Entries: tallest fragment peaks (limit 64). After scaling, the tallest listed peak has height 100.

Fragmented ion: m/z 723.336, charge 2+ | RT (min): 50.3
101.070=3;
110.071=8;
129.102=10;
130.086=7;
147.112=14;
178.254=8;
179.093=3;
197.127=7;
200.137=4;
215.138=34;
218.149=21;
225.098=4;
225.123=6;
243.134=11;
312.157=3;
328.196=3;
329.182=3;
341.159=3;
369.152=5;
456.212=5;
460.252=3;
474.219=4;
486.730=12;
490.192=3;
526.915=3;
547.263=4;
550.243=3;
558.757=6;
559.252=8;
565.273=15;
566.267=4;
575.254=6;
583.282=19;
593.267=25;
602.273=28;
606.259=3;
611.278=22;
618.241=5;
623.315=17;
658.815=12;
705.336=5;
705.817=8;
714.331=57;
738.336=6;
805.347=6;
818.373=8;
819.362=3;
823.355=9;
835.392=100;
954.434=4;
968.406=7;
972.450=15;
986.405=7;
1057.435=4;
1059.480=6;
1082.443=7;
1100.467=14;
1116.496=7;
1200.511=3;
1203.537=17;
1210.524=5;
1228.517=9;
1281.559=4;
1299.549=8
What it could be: {"ELSGSHPDYNQAK": "almost certain"}
Molecular formula: C61H92N18O23 | Intensity explained: 87% | Bonds covered: 12 of 12 | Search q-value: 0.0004 | Measured neutral mass: 1444.657 Da
Peak assignments: immonium Q (101.070) | immonium H (110.071) | y1-H2O (129.102) | y1-NH3 (130.086) | y1 (147.112) | y2-H2O (200.137) | a2 (215.138) | y2 (218.149) | internal SH (225.098) | b2-H2O (225.123) | b2 (243.134) | b3-H2O (312.157) | y3-H2O (328.196) | y3-NH3 (329.182) | internal SGSH (369.152) | b5-H2O (456.212) | y4 (460.252) | b5 (474.219) | y8++ (486.730) | internal PDYN (490.192) | y10-NH3++ (550.243) | y10++ (558.757) | a6 (583.282) | b6-H2O (593.267) | y11++ (602.273) | b11-NH3++ (606.259) | b6 (611.278) | y5 (623.315) | y12++ (658.815) | precursor-H2O++ (714.331) | y6 (738.336) | b8-H2O (805.347) | y7-NH3 (818.373) | b8 (823.355) | y7 (835.392) | y8-H2O (954.434) | b9-H2O (968.406) | y8 (972.450) | b9 (986.405) | y9 (1059.480) | b10-H2O (1082.443) | b10 (1100.467) | y10 (1116.496) | y11 (1203.537) | b11-H2O (1210.524) | b11 (1228.517) | b12-H2O (1281.559) | b12 (1299.549)

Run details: Sample details: organism: Saccharomyces cerevisiae. Cleaved with trypsin. Tandem mass spectra were obtained by HCD.